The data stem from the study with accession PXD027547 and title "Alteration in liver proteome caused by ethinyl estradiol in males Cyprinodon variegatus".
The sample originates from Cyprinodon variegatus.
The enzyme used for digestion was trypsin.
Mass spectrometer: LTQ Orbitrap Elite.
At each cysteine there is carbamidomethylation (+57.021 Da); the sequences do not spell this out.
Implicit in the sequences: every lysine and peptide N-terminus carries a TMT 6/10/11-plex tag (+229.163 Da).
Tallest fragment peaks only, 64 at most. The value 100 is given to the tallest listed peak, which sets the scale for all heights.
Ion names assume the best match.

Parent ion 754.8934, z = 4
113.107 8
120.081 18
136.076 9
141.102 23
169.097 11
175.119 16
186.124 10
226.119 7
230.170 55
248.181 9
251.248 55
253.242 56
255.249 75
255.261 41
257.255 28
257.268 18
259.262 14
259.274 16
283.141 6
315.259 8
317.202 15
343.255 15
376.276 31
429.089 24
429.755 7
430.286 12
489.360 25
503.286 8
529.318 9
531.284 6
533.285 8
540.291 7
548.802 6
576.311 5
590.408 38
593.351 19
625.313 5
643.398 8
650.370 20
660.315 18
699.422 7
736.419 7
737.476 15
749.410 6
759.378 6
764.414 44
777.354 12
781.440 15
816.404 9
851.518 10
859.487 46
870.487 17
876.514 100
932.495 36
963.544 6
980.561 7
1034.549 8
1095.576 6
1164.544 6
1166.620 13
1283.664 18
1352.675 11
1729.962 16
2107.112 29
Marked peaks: 120.081 imm F, 230.170 intact tag, 376.276 y1, 643.398 y4, 660.315 b5, 759.378 b6, 816.404 b7, 870.487 y7
Best hit: GSDGNVGPAGPAGPLGAAGPP(+15.99)GFP(+15.99)GGP(+15.99)GPK, 25%; else GSDGNVGPAGPAGPLGAAGPP(+15.99)GFP(+15.99)GGPGP(+15.99)K, 5%